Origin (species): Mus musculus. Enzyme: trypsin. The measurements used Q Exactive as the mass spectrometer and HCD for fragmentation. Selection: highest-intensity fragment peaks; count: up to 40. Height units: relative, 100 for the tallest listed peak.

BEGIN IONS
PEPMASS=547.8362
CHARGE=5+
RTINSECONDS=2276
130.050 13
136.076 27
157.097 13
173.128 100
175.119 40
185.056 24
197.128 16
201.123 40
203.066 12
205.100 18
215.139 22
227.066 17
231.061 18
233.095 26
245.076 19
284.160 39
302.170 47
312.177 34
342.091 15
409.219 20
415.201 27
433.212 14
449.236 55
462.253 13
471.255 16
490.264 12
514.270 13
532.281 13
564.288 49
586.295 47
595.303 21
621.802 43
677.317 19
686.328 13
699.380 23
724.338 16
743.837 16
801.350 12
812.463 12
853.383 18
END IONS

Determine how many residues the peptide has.
23 residues.

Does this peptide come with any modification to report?
No, nothing to report.

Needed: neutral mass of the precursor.
It comes to 2734.145 Da, via (m/z − 1.00728) × 5.

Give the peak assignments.
  175.12 y1
  312.18 y2
  449.24 y3
  586.30 y4
  699.38 y5
  812.46 y6
  471.26 y7 2+
  564.29 y9 2+
  621.80 y10 2+
  686.33 y11 2+
  743.84 y12 2+
  801.35 y13 2+
  201.12 b2
  302.17 b3
  433.21 b4
  532.28 b5
  462.25 y7-H2O 2+
  677.32 y11-H2O 2+
  284.16 b3-H2O
  415.20 b4-H2O
  514.27 b5-H2O
  173.13 a2
  197.13 LT-H2O internal
  203.07 DD-CO internal
  205.10 TM-CO internal
  215.14 LT internal
  227.07 ED-H2O internal
  231.06 DD internal
  233.10 TM internal
  245.08 ED internal

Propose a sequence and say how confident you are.
SLTMVEDNEDDDEDGEELLHHHR, 0.99